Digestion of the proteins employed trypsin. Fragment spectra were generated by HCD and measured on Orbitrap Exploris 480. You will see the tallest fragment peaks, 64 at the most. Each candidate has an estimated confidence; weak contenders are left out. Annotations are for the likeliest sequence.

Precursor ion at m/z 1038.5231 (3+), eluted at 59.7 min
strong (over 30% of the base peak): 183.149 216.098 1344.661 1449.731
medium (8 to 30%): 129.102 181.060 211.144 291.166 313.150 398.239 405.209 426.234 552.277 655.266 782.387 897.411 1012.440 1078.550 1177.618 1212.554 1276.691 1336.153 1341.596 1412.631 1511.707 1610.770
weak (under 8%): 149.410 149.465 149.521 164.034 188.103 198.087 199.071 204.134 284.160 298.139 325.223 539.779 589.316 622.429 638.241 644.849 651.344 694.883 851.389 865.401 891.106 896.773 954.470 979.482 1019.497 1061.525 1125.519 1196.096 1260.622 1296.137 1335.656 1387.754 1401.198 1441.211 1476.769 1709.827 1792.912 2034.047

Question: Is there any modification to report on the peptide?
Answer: No, there is none to report.

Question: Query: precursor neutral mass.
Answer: The expression (m/z − 1.00728) × 3 evaluates to 3112.547 Da.

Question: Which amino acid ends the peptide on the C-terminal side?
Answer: Lysine (K)

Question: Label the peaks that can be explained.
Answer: y2 at 204.134, y3 at 291.166, y4 at 405.209, y5 at 552.277, y6 at 651.344, y7 at 782.387, y8 at 897.411, y9 at 1012.440, y10 at 1125.519, y11 at 1212.554, y12 at 1341.596, y13 at 1412.631, y14 at 1511.707, y15 at 1610.770, y16 at 1709.827, y19 at 2034.047, y22++ at 1196.096, y23++ at 1260.622, y24++ at 1296.137, y25++ at 1344.661, y26++ at 1401.198, y27++ at 1449.731, b2 at 216.098, b3 at 313.150, b4 at 426.234, y1-H2O at 129.102, y25-H2O++ at 1335.656, y25-NH3++ at 1336.153, y27-NH3++ at 1441.211, b2-H2O at 198.087, b2-NH3 at 199.071, a2 at 188.103, a4 at 398.239, PI-CO internal at 183.149, PI internal at 211.144, PAE internal at 298.139, PVK internal at 325.223, PVKVVV internal at 622.429, PAENNE internal at 655.266

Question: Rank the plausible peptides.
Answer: SQPIPAENNEPVKVVVAESLDDMVFNSGK
Reliability: 0.99

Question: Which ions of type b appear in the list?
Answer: b2, b3 and b4.